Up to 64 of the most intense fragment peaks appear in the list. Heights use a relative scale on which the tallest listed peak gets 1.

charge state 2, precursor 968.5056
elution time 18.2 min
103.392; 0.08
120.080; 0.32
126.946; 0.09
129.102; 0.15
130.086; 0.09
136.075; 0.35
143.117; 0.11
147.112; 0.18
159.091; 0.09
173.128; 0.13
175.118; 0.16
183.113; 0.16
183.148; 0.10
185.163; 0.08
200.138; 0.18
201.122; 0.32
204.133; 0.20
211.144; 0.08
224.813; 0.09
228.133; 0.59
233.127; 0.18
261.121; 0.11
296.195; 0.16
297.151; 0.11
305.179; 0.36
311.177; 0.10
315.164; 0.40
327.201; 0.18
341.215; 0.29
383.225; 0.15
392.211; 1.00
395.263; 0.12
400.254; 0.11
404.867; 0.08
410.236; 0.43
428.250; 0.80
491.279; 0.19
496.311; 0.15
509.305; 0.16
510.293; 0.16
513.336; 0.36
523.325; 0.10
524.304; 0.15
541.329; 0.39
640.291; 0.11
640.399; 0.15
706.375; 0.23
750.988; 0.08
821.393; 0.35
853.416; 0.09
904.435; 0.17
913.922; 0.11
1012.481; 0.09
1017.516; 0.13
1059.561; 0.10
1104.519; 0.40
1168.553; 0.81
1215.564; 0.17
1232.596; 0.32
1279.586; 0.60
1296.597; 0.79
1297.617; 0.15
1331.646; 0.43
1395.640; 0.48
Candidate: LSLNLVQSLM(+15.99)DSQVSTGK - 0.99
Modifications: oxidation on M10 | Chemical formula: C81H142N22O30S | Intensity explained: 69% | Protein match: Uncharacterized protein (DDB_G0290371, Q54G71) | Residues: 143-160 | Measured neutral mass: 1934.997 Da | Order not shown by the fragments: L1-S2, L3-N4, S8-M10, S12-Q13
Marked peaks: 147.112 = y1; 204.133 = y2; 305.179 = y3; 392.211 = y4; 491.279 = y5; 706.375 = y7; 821.393 = y8; 1168.553 = y11; 1296.597 = y12; 201.122 = b2; 428.250 = b4; 541.329 = b5; 640.399 = b6; 129.102 = y1-18; 130.086 = y1-17; 904.435 = y9-64; 1017.516 = y10-64; 1232.596 = y12-64; 1279.586 = y12-17; 640.291 = y12-17(2+); 183.113 = b2-18; 296.195 = b3-18; 410.236 = b4-18; 523.325 = b5-18; 524.304 = b5-17; 173.128 = a2; 400.254 = a4; 513.336 = a5; 200.138 = int. LN-28; 228.133 = int. LN; 297.151 = int. SLN-18; 315.164 = int. SLN; 327.201 = int. NLV; 341.215 = int. LNL

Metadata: The study's record names Dictyostelium discoideum and Salmonella enterica subsp. enterica serovar Typhimurium str. 14028S. Recorded for this sample: fraction: gel slice 5. Proteins were subjected to digestion with trypsin. Acquisition details: instrument Q Exactive, fragmentation HCD.